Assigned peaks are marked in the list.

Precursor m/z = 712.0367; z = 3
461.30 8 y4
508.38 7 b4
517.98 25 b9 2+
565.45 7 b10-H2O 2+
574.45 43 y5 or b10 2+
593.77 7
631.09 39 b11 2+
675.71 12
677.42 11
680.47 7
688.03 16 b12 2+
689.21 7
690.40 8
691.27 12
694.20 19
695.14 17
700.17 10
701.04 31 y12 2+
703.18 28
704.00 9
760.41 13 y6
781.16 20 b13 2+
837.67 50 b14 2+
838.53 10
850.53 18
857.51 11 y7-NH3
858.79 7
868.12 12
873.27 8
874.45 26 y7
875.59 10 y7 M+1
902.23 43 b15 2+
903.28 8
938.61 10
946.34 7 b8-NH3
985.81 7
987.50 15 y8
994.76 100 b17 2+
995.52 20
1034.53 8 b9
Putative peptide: HEIQPETQAIINWIEGQK, probability 99%
Bond coverage: 10 of 17 | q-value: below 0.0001 | Precursor neutral mass: 2133.088 Da

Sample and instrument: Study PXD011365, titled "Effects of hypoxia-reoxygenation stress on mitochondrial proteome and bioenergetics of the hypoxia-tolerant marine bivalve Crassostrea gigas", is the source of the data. This one is from Magallana gigas. The sample: material: gill mitochondria; extract: phosphoprotein-enriched mitochondrial proteins. Proteolysis: trypsin. MS2 resolution: low (0.5 m/z tolerance).